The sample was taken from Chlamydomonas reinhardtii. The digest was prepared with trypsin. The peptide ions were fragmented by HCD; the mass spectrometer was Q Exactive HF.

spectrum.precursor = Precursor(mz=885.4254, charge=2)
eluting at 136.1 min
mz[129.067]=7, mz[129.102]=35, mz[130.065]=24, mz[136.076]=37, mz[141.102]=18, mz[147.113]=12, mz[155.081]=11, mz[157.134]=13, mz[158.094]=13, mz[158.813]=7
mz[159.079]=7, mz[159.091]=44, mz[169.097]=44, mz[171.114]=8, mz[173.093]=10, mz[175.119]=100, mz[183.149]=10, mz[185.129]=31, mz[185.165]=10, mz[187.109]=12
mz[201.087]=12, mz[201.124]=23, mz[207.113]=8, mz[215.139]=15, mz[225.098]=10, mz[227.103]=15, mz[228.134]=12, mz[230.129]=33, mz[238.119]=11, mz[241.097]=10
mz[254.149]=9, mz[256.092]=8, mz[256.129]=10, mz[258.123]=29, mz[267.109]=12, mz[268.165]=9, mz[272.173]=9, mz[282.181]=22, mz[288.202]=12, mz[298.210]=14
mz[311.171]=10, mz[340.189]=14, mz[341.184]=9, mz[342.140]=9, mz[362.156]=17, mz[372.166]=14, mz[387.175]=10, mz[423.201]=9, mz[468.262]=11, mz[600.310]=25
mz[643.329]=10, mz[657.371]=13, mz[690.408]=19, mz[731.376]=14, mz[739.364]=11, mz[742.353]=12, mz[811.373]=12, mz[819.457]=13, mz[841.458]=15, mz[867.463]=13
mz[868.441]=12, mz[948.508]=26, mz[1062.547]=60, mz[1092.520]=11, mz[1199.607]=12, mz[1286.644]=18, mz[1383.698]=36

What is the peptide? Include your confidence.
WAEPSHNEETLSTLR (prob. 0.99)

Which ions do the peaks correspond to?
y1 175.119 | y9 1062.547 | imm(W) 159.091 | y12 1383.698 | a2 230.129 | b2 258.123 | y8 948.508 | y10^2+ 600.310 | y6 690.408 | y11 1286.644 | y7 819.457 | y1-NH3 158.094 | y10 1199.607 | y2 288.202

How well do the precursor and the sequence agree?
The calculated m/z is 885.4263, so the error is -1.0 ppm.

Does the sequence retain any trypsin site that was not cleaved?
Zero.

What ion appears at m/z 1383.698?
The peak at m/z 1383.698 belongs to y12, i.e. the last 12 residues (PSHNEETLSTLR), charge 1+.